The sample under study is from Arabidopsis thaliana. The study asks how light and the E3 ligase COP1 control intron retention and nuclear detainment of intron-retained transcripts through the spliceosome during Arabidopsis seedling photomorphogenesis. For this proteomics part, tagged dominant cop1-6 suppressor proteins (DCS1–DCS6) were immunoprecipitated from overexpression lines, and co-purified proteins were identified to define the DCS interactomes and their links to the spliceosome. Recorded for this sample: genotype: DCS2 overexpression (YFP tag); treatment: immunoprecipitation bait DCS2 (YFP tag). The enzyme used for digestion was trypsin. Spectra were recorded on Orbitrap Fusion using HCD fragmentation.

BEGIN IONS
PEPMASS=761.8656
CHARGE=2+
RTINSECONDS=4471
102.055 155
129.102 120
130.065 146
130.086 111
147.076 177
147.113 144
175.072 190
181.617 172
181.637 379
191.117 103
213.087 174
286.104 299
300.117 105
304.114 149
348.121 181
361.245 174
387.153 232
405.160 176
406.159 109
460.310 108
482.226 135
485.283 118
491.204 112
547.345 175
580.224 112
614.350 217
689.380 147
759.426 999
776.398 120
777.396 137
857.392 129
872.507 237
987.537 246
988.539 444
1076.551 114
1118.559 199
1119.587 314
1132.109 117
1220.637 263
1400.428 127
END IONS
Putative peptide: SSETMDIPDSVTIK
Match confidence: 99%
Modified residues: none
Theoretical neutral mass: 1521.7232 Da
Cleavages seen: 10 of 13
Cleavage: one end was not made by the enzyme
Assignments: 147.113: y(1), 361.245: y(3), 460.310: y(4), 547.345: y(5), 759.426: y(7), 872.507: y(8), 987.537: y(9), 175.072: b(2), 304.114: b(3), 405.160: b(4), 129.102: y(1)-H2O, 130.086: y(1)-NH3, 286.104: b(3)-H2O, 387.153: b(4)-H2O, 147.076: a(2), 213.087: internal-PD, 300.117: internal-PDS, 348.121: internal-TMD, 102.055: E immonium